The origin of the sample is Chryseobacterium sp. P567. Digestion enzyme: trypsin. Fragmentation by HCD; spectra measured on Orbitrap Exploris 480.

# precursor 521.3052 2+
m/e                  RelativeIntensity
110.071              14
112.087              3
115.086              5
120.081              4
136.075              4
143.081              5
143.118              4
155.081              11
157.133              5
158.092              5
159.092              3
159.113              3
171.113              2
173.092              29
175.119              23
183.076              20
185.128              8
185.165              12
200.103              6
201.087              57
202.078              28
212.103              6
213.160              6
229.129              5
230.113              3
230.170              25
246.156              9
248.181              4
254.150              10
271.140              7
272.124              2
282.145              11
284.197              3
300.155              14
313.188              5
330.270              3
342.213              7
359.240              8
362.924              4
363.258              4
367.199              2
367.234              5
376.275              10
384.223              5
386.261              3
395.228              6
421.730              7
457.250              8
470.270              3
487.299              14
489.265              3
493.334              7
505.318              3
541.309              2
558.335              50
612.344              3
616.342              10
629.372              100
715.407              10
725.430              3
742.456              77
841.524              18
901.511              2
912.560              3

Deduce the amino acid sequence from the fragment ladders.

The uncharged mass of the precursor at m/z 521.3052 (2+) is 1040.596 Da.

y series read C-terminus first; origin at water plus a proton (19.018):
y1 175.119: +156.101 = R
y2 246.156: +71.037 = A
y3 359.240: +113.084 = L/I
y4 487.299: +128.059 = Q
y5 558.335: +71.036 = A
y6 629.372: +71.037 = A
y7 742.456: +113.084 = L/I
y8 841.524: +99.068 = V
y9 912.560: +71.036 = A
Going from the last y ion to the whole peptide (MH+): 129.04 = E

b series, N-terminal residue first, counted from a proton (1.007):
b2 201.087: +200.080 = a gap that could be A + E
b3 300.155: +99.068 = V

Peptide match EAVLAAQLAR; calc. mass 1040.598 Da. These steps cannot tell L from I.

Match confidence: 99%
Annotated peaks:
* 112.087 = immonium R-17
* 115.086 = AA-28 internal
* 143.081 = AA internal
* 143.118 = AV-28 internal
* 157.133 = LA-28 internal
* 158.092 = y1-17
* 171.113 = AV internal
* 173.092 = a2
* 175.119 = y1
* 183.076 = b2-18
* 185.128 = LA internal
* 185.165 = VL-28 internal
* 200.103 = AQ internal
* 201.087 = b2
* 213.160 = VL internal
* 229.129 = y2-17
* 246.156 = y2
* 271.140 = AAQ internal
* 282.145 = b3-18
* 284.197 = AVL internal
* 300.155 = b3
* 313.188 = AQL internal
* 342.213 = y3-17
* 359.240 = y3
* 384.223 = LAAQ internal
* 395.228 = b4-18
* 470.270 = y4-17
* 487.299 = y4
* 541.309 = y5-17
* 558.335 = y5
* 612.344 = y6-17
* 629.372 = y6
* 725.430 = y7-17
* 742.456 = y7
* 841.524 = y8
* 912.560 = y9